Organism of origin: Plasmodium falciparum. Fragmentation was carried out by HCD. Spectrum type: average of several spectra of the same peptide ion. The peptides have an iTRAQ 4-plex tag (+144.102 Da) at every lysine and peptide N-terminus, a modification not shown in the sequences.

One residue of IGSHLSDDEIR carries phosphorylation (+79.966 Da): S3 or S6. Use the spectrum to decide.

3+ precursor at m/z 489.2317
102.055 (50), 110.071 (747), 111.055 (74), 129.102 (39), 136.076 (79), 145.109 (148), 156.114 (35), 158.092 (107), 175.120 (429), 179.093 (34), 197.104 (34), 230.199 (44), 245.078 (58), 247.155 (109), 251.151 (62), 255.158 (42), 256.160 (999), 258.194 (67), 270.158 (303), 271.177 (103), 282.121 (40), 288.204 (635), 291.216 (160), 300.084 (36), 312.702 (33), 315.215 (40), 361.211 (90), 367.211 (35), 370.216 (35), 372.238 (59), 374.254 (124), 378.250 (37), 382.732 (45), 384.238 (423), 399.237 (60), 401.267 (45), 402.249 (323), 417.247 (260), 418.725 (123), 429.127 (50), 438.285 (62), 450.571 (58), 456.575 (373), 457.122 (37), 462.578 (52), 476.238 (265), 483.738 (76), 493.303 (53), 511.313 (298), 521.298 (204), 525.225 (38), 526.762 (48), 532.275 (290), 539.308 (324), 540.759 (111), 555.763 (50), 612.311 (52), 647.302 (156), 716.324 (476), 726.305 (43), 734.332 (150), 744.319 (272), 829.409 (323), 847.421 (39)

The site is S6, and the peptide is written IGSHLS(+79.97)DDEIR. b4++ at 270.158, b3 at 402.249 and b4 at 539.308 can be matched with the modification on S6, but not with it on S3.

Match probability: 0.99
Peaks accounted for: {"imm(E)": 102.06, "imm(H)": 110.07, "intact tag": 145.11, "y1-NH3": 158.09, "y1": 175.12, "a1": 230.20, "internal DE": 245.08, "internal HL": 251.15, "b1": 258.19, "b4++": 270.16, "y2-NH3": 271.18, "internal GSH": 282.12, "y2": 288.20, "b2": 315.22, "b6-H3PO4++": 361.21, "a3": 374.25, "b3-H2O": 384.24, "y3-H2O": 399.24, "b3": 402.25, "y3": 417.25, "b7-H3PO4++": 418.73, "precursor-H3PO4+++": 456.58, "b8-H3PO4++": 476.24, "y8-H3PO4++": 483.74, "a4": 511.31, "b4-H2O": 521.30, "b8++": 525.23, "y4": 532.28, "b4": 539.31, "b9-H3PO4++": 540.76, "y10-H3PO4++": 555.76, "y5": 647.30, "y6-H3PO4": 716.32, "y7-H3PO4": 829.41}